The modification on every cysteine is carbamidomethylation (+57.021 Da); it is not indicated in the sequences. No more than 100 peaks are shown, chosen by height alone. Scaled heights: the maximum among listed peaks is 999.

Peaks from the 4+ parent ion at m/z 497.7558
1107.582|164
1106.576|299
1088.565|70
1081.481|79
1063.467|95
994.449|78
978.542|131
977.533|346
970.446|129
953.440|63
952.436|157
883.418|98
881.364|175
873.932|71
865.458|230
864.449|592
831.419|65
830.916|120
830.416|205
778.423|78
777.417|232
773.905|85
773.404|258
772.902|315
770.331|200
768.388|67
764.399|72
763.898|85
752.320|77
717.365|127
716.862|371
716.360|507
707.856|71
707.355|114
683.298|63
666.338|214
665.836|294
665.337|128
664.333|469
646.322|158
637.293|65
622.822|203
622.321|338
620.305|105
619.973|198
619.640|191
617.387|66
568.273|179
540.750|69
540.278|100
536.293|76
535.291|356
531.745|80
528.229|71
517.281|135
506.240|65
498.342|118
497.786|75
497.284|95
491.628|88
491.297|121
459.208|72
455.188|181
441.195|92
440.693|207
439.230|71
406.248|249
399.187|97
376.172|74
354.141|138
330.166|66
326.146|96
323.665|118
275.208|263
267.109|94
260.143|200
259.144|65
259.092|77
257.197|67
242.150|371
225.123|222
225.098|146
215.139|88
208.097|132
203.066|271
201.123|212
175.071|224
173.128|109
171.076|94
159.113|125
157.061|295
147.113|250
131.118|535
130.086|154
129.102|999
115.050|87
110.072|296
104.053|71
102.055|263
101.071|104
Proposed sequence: IQSDLTSHEISLEEMKK (confident)
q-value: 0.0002
Source protein: Dystrophin (DMD, P11532)
Species: Homo sapiens
Measured neutral mass: 1986.994 Da
Order taken from the database: I1-Q2
Peak identities:
* 129.102 = y1-H2O
* 864.449 = y7
* 716.360 = y12^2+
* 664.333 = y5
* 716.862 = y12^2+ isotope
* 242.150 = b2
* 535.291 = y4
* 977.533 = y8
* 622.321 = y10^2+
* 772.902 = y13^2+
* 1106.576 = y9
* 110.072 = imm H
* 665.836 = y11^2+
* 203.066 = int(SD)
* 102.055 = imm E
* 275.208 = y2
* 773.404 = y13^2+ isotope
* 147.113 = y1
* 406.248 = y3
* 777.417 = y6
* 865.458 = y7 isotope
* 175.071 = int(SD-CO)
* 225.123 = b2-NH3
* 666.338 = y11^2+ isotope
* 201.123 = int(IS)
* 830.416 = y14^2+
* 622.822 = y10^2+ isotope
* 260.143 = int(MK)
* 455.188 = int(TSHE)
* 1107.582 = y9 isotope
* 646.322 = y5-H2O
* 130.086 = y1-NH3
* 225.098 = int(SH)
* 354.141 = int(SHE)
* 517.281 = y4-H2O
* 978.542 = y8 isotope
* 665.337 = y5 isotope
* 717.365 = y12^2+ 2nd isotope
* 830.916 = y14^2+ isotope
* 323.665 = y5-H2O^2+
* 707.355 = y12-H2O^2+
* 173.128 = int(IS-CO)
* 101.071 = imm Q
* 326.146 = int(TSH)
* 267.109 = int(HE)
* 215.139 = int(LT)
* 773.905 = y13^2+ 2nd isotope
* 763.898 = y13-H2O^2+
* 994.449 = b9-NH3
* 778.423 = y6 isotope
* 259.092 = int(EE)
* 536.293 = y4 isotope
* 764.399 = y13-H2O^2+ isotope
* 459.208 = int(SLEE)
* 873.932 = y15^2+
* 104.053 = imm M
* 707.856 = y12-H2O^2+ isotope
* 439.230 = int(LTSH)
* 1088.565 = y9-H2O
* 257.197 = y2-H2O
* 330.166 = int(DLT)
* 259.144 = y4-H2O^2+
* 506.240 = b9^2+
* 831.419 = y14^2+ 2nd isotope

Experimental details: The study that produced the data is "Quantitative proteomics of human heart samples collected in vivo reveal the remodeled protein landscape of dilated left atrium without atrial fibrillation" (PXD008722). The biological material was derived from Homo sapiens. Experimental condition: material: right atrium biopsy; clinical group: mitral valve regurgitation; fraction: 7. The proteins underwent trypsin digestion. The instrument in this experiment was Q Exactive; ions were fragmented by HCD.